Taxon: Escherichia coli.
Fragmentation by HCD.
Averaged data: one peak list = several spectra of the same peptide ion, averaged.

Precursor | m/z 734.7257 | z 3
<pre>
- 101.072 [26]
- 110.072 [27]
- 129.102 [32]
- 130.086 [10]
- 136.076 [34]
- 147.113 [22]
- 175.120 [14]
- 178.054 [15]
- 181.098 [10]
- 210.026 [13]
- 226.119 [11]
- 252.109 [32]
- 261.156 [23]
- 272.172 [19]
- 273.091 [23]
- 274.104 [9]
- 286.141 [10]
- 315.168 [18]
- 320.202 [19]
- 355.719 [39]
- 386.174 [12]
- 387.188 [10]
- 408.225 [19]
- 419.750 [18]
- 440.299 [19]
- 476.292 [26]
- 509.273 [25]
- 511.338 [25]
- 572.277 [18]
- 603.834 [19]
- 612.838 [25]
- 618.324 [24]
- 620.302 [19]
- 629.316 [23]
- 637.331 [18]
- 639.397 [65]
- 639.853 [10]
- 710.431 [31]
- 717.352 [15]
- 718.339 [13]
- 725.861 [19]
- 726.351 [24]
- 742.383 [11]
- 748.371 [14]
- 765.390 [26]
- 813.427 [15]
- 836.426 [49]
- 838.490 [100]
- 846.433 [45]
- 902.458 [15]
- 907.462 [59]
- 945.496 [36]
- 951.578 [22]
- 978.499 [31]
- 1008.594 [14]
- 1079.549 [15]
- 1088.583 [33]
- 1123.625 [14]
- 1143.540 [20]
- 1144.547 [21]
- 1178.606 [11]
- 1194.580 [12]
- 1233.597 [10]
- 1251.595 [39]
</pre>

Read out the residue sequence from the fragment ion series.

With m/z 734.7257 and charge 3+, the precursor has a neutral mass of 2201.155 Da.

The y series is read from the C-terminus and starts from water plus a proton (19.018):
y1 147.113: +128.095 = K
y2 261.156: +114.043 = N
y3 408.225: +147.069 = F
y4 509.273: +101.048 = T
y5 637.331: +128.058 = Q
y6 765.390: +128.059 = Q
y7 836.426: +71.036 = A
y8 907.462: +71.036 = A
y9 978.499: +71.037 = A
y10 1079.549: +101.050 = T
y11 1194.580: +115.031 = D
y12 1251.595: +57.015 = G
Delta mass, final y ion to intact peptide (MH+): 950.57 = a gap, left open

b ladder (N-terminus first), start = proton (1.007):
b(n) 440.299: +439.292 = a gap, left open
b(n) 511.338: +71.039 = A
b(n) 639.397: +128.059 = Q
b(n) 710.431: +71.034 = A
b(n) 838.490: +128.059 = Q
b(n) 951.578: +113.088 = L/I
b(n) 1008.594: +57.016 = G
b(n) 1123.625: +115.031 = D

These singly charged ions give only part of the sequence: [439.292 Da]AQAQLGDTAAAQQTFNK. L stands for leucine or isoleucine, which have the same mass.

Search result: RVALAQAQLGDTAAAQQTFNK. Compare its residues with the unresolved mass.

- RVAL: calculated 439.291, observed 439.292
The whole peptide comes to 2201.155 Da, against 2201.155 measured.

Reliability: very strong
Peak identities: {"immonium Q": 101.07, "y1-18": 129.10, "y1-17": 130.09, "y1": 147.11, "y2": 261.16, "int(GDT)": 274.10, "int(LGD)": 286.14, "int(TAAA)": 315.17, "b6(2+)": 320.20, "b7(2+)": 355.72, "int(LGDT)": 387.19, "y3": 408.23, "b8(2+)": 419.75, "b4": 440.30, "b9(2+)": 476.29, "y4": 509.27, "b5": 511.34, "b12-18(2+)": 603.83, "b12(2+)": 612.84, "y5-17": 620.30, "y5": 637.33, "b6": 639.40, "b13-17(2+)": 639.85, "b7": 710.43, "y6-17": 748.37, "y6": 765.39, "y7": 836.43, "b8": 838.49, "y16(2+)": 846.43, "y8": 907.46, "b9": 951.58, "y9": 978.50, "b10": 1008.59, "y10": 1079.55, "b11": 1123.63, "y11": 1194.58, "y12-18": 1233.60, "y12": 1251.60}